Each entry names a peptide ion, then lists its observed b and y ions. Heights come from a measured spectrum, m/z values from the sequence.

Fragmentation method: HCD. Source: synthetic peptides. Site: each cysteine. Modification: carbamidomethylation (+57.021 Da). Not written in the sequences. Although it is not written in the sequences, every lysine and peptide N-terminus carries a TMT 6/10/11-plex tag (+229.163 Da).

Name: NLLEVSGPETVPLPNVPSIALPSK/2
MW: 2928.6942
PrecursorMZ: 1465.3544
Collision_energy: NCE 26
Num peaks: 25
344.213 30 b1
376.276 90 y1
457.297 40 b2
560.361 999 y3
570.381 100 b3
673.445 230 y4
699.424 200 b4
744.482 240 y5
798.492 400 b5
857.566 30 y6
885.524 260 b6
942.546 210 b7
944.598 20 y7
994.585 40 y17++
1041.651 749 y8
1140.719 70 y9
1168.641 110 b9
1269.689 140 b10
1351.815 430 y11
1368.757 839 b11
1464.899 150 y12
1561.952 659 y13
1578.894 260 b13
1661.020 40 y14
1889.058 100 b16

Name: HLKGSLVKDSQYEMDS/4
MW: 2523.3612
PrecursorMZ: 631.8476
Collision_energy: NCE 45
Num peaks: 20
106.050 380 y1
221.077 380 y2
327.880 90 b5+++
365.574 40 b6+++
367.229 420 b1
419.289 210 b3++
447.800 100 b4++
480.313 170 b2
491.316 430 b5++
517.683 270 b8+++
547.858 330 b6++
556.025 999 b9+++
585.036 400 b10+++
597.392 170 b7++
627.722 809 b11+++
682.077 160 b12+++
725.091 90 b13+++
833.535 100 b9++
837.571 50 b3
877.051 50 b10++

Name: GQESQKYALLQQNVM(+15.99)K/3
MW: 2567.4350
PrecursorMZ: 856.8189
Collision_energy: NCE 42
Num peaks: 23
287.192 250 b1
376.276 719 y1
415.250 230 b2
523.311 90 y2
544.293 310 b3
558.824 539 b6++
622.380 20 y3
631.325 160 b4
640.356 669 b7++
675.875 999 b8++
732.417 599 b9++
736.422 50 y4
759.383 200 b5
788.959 250 b10++
852.988 140 b11++
864.481 40 y5
917.017 50 b12++
974.039 50 b13++
1023.573 20 b14++
1116.641 70 b6
1279.705 80 b7
1350.742 70 b8
1463.826 40 b9

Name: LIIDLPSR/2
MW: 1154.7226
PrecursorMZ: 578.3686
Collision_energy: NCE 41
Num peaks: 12
175.119 280 y1
262.151 20 y2
343.254 360 b1
359.204 160 y3
456.338 260 b2
472.288 999 y4
569.422 90 b3
587.315 50 y5
684.449 809 b4
700.399 60 y6
797.533 100 b5
813.483 100 y7